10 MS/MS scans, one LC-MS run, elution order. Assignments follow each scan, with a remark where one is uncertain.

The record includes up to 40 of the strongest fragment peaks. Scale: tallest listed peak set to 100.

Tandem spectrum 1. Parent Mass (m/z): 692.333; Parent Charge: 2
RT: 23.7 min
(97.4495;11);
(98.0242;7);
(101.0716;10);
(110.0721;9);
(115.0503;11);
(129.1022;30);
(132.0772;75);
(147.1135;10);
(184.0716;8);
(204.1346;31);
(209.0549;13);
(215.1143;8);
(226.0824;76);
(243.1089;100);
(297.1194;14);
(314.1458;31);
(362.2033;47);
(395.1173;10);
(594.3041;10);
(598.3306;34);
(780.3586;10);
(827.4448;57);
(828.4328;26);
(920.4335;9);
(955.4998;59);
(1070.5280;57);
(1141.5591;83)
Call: NQADGAGTAHVSAGK [very high]
Theoretical neutral mass: 1382.6539 Da
Bonds covered: 8 of 14
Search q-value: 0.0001
Peak annotations: y1+ at 147.1135 | y2+ at 204.1346 | y4+ at 362.2033 | y6+ at 598.3306 | y9+ at 827.4448 | y11+ at 955.4998 | y12+ at 1070.5280 | y13+ at 1141.5591 | b2+ at 243.1089 | b3+ at 314.1458 | y1-H2O+ at 129.1022 | b2-NH3+ at 226.0824 | b3-NH3+ at 297.1194 | a2+ at 215.1143 | immonium Q at 101.0716 | immonium H at 110.0721

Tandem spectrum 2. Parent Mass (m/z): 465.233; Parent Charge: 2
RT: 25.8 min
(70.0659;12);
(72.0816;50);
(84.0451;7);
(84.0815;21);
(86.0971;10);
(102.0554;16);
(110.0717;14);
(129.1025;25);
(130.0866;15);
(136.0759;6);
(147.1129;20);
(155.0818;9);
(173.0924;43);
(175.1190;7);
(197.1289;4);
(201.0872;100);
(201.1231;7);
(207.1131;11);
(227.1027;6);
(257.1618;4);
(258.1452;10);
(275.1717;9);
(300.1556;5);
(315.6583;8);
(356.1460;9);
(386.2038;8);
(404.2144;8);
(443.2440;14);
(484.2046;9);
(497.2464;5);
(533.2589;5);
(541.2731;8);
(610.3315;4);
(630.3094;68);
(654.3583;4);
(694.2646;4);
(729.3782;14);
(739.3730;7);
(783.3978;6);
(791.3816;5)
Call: AEVPEEQK [very high]
Theoretical neutral mass: 928.4502 Da
Bonds covered: 6 of 7
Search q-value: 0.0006
Peak annotations: y1+ at 147.1129 | y2+ at 275.1717 | y3+ at 404.2144 | y4+ at 533.2589 | y5+ at 630.3094 | y5++ at 315.6583 | y6+ at 729.3782 | b2+ at 201.0872 | b3+ at 300.1556 | y1-H2O+ at 129.1025 | y1-NH3+ at 130.0866 | y2-H2O+ at 257.1618 | y2-NH3+ at 258.1452 | y3-H2O+ at 386.2038 | a2+ at 173.0924 | internal-VP at 197.1289 | internal-PE at 227.1027 | internal-PEE at 356.1460 | internal-PEEQ at 484.2046 | immonium P at 70.0659 | immonium V at 72.0816 | immonium E-H2O at 84.0451 | immonium K-NH3 at 84.0815 | immonium E at 102.0554

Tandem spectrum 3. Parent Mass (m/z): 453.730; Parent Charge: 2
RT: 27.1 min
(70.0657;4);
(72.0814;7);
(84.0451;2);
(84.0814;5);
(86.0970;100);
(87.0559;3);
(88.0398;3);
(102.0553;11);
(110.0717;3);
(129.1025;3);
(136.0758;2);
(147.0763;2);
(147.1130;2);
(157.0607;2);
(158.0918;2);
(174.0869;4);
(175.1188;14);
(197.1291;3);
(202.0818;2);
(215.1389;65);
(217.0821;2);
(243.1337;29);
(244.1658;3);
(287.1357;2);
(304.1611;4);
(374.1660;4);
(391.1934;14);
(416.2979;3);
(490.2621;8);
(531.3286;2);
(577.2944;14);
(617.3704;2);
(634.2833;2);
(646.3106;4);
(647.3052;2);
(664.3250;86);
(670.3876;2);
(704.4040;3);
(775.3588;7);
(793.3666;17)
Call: LESSVSER [very high]
Theoretical neutral mass: 905.4454 Da
Bonds covered: 7 of 7
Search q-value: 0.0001
Peak annotations: y1+ at 175.1188 | y2+ at 304.1611 | y3+ at 391.1934 | y4+ at 490.2621 | y5+ at 577.2944 | y6+ at 664.3250 | y7+ at 793.3666 | b2+ at 243.1337 | y1-NH3+ at 158.0918 | y2-NH3+ at 287.1357 | y3-NH3+ at 374.1660 | y6-H2O+ at 646.3106 | y6-NH3+ at 647.3052 | y7-H2O+ at 775.3588 | a2+ at 215.1389 | internal-ES at 217.0821 | immonium V at 72.0814 | immonium E-H2O at 84.0451 | immonium L/I at 86.0970 | immonium E at 102.0553

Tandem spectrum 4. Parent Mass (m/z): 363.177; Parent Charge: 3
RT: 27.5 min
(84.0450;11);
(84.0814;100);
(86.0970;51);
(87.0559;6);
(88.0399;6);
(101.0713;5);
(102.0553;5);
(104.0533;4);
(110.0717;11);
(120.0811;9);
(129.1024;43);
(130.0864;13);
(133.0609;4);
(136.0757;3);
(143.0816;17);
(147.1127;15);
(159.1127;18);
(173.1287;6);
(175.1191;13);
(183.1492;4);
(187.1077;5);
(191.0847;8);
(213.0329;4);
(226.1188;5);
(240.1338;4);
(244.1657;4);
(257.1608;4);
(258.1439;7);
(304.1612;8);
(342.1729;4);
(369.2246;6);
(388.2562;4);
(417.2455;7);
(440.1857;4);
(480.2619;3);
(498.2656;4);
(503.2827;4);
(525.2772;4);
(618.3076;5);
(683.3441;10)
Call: SMSVSASGHPK [high]
Theoretical neutral mass: 1086.5128 Da
Bonds covered: 4 of 10
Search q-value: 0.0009
Peak annotations: y1+ at 147.1127 | y2+ at 244.1657 | y5+ at 525.2772 | y7+ at 683.3441 | y7++ at 342.1729 | y1-H2O+ at 129.1024 | y1-NH3+ at 130.0864 | a2+ at 191.0847 | immonium K-NH3 at 84.0814 | immonium M at 104.0533 | immonium H at 110.0717

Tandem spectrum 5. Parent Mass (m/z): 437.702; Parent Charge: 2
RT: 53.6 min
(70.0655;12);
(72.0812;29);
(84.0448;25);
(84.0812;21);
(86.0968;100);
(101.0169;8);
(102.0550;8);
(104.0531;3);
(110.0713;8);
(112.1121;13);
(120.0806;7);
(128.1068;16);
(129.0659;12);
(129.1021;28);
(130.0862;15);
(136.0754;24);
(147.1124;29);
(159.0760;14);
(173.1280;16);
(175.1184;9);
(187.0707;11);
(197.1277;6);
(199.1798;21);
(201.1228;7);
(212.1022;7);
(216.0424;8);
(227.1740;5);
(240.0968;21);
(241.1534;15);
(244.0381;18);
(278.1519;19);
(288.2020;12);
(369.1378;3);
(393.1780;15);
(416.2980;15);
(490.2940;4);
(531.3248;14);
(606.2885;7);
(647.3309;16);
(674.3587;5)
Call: [Gln->pyro-Glu]-QQEIDMK [very high]
Theoretical neutral mass: 873.3902 Da
Bonds covered: 5 of 6
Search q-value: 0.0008
Peak annotations: y1+ at 147.1124 | y2+ at 278.1519 | y3+ at 393.1780 | b2+ at 240.0968 | b3+ at 369.1378 | y1-H2O+ at 129.1021 | y1-NH3+ at 130.0862 | a1+ at 84.0448 | a2+ at 212.1022 | immonium K-NH3 at 84.0812 | immonium L/I at 86.0968 | immonium E at 102.0550 | immonium M at 104.0531

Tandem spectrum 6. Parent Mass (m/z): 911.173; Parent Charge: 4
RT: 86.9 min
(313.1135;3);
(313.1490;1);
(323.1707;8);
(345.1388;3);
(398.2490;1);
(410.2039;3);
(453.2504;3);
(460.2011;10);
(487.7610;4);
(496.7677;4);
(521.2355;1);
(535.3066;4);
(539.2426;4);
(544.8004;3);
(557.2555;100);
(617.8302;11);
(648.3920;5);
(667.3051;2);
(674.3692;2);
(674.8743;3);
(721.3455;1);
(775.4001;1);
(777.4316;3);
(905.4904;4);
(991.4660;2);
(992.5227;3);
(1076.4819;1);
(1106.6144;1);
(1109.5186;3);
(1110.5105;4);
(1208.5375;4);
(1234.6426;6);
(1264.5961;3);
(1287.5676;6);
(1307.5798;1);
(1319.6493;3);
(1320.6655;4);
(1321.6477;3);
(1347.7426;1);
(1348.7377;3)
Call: RQLHIEGASLELSDDDTESKTSDVNDTQPPQSE [high]
Theoretical neutral mass: 3640.6613 Da
Bonds covered: 12 of 32
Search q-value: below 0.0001
Peak annotations: y4+ at 460.2011 | y5+ at 557.2555 | b3+ at 398.2490 | b4+ at 535.3066 | b5+ at 648.3920 | b6+ at 777.4316 | b8+ at 905.4904 | b8++ at 453.2504 | b9+ at 992.5227 | b9++ at 496.7677 | b11+ at 1234.6426 | b11++ at 617.8302 | b12+ at 1347.7426 | b12++ at 674.3692 | b14++ at 775.4001 | b23++ at 1264.5961 | y3-H2O+ at 345.1388 | y5-H2O+ at 539.2426 | y6-H2O+ at 667.3051 | b9-H2O++ at 487.7610 | b10-NH3++ at 544.8004 | internal-PQS at 313.1490 | internal-QPP at 323.1707 | internal-PPQS at 410.2039

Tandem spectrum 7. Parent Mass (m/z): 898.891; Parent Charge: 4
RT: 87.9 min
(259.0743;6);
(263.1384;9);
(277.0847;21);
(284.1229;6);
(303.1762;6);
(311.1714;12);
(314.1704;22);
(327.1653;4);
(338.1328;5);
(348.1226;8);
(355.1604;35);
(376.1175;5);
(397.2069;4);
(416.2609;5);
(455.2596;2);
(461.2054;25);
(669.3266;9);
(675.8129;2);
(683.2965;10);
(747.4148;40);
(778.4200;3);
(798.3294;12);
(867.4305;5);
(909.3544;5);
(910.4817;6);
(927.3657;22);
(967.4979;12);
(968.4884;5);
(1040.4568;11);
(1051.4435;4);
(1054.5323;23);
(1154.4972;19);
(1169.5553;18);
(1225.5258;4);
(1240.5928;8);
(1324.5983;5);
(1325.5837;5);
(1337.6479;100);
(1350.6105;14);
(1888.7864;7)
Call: YVSSDGTEKEEVTM[Oxidation]QGMPQEPVNIEDGDNYSK [low] or YVSSDGTEKEEVTMQGM[Oxidation]PQEPVNIEDGDNYSK [low]
Peak annotations (first sequence): y3+ at 397.2069 | y6+ at 683.2965 | y7+ at 798.3294 | y8+ at 927.3657 | y9+ at 1040.4568 | y10+ at 1154.4972 | y12+ at 1350.6105 | y12++ at 675.8129 | b2+ at 263.1384 | b11+ at 1225.5258 | b12+ at 1324.5983 | b17+ at 1888.7864 | y8-H2O+ at 909.3544 | internal-PVN at 311.1714 | internal-PQE at 355.1604

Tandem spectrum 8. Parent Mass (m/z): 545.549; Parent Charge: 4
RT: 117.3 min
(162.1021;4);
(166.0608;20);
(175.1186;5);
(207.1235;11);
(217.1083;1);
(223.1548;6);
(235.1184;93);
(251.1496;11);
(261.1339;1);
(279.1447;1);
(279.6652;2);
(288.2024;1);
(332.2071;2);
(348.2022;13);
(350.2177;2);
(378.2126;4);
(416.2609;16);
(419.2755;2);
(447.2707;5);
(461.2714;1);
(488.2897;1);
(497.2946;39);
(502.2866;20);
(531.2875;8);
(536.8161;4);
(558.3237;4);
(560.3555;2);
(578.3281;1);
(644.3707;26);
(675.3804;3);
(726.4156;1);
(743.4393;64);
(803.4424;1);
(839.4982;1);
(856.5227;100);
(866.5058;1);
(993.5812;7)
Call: no peptide assigned

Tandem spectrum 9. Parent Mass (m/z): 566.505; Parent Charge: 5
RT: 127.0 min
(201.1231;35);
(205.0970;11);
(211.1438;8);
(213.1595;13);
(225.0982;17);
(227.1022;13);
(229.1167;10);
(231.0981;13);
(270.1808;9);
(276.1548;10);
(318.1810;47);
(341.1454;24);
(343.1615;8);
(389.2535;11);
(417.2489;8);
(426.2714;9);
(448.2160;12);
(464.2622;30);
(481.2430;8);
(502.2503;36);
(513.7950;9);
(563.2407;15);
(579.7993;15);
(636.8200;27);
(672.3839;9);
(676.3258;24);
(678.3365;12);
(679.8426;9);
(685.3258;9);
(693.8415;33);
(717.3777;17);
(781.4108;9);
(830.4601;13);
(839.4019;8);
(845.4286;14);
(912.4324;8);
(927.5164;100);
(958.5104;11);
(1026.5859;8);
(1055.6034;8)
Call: TELHLNHLAENNVFGIVPLSKPEEK [very high]
Theoretical neutral mass: 2827.4868 Da
Bonds covered: 14 of 24
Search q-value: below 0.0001
Peak annotations: y2+ at 276.1548 | y4+ at 502.2503 | y6+ at 717.3777 | y7+ at 830.4601 | y8+ at 927.5164 | y8++ at 464.2622 | y9+ at 1026.5859 | y9++ at 513.7950 | y12++ at 672.3839 | b2+ at 231.0981 | b4+ at 481.2430 | b7+ at 845.4286 | b8+ at 958.5104 | b10++ at 579.7993 | b11++ at 636.8200 | b12++ at 693.8415 | b12-NH3++ at 685.3258 | internal-LS at 201.1231 | internal-FG at 205.0970 | internal-PL at 211.1438 | internal-IV at 213.1595 | internal-PE at 227.1022 | internal-GIV at 270.1808 | internal-FGI at 318.1810 | internal-VFGI at 417.2489 | internal-PLSK at 426.2714

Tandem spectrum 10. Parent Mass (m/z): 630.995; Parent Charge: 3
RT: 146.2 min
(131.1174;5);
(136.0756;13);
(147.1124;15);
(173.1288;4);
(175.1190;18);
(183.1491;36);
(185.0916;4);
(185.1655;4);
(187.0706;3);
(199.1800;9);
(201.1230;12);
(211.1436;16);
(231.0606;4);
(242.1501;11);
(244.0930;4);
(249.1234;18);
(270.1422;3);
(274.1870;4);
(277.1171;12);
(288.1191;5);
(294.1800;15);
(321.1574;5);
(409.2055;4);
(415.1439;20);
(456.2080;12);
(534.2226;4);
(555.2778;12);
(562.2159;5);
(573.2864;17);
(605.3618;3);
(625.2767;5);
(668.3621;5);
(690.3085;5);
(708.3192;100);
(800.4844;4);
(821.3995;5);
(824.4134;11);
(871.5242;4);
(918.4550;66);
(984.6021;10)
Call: TGESVVLSSIPLPSDDFK [high]
Theoretical neutral mass: 1889.9622 Da
Bonds covered: 8 of 17
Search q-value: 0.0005
Peak annotations: y1+ at 147.1124 | y2+ at 294.1800 | y3+ at 409.2055 | y6+ at 708.3192 | y7+ at 821.3995 | y8+ at 918.4550 | b3+ at 288.1191 | b6+ at 573.2864 | y6-H2O+ at 690.3085 | b5-H2O+ at 456.2080 | b6-H2O+ at 555.2778 | b7-H2O+ at 668.3621 | internal-LS-CO at 173.1288 | internal-IP-CO at 183.1491 | internal-PS at 185.0916 | internal-GE at 187.0706 | internal-LS at 201.1230 | internal-IP at 211.1436 | internal-DD at 231.0606 | internal-PSDD at 415.1439 | internal-PSDDF at 562.2159 | internal-PLPSDD at 625.2767

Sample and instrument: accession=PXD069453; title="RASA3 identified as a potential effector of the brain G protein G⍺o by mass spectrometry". The sample originates from Mus musculus. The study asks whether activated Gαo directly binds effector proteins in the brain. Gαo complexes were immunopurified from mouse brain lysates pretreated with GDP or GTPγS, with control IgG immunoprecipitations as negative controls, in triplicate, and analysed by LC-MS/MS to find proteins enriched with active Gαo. Proteolysis was carried out with trypsin. The measurements were made on Q Exactive Plus.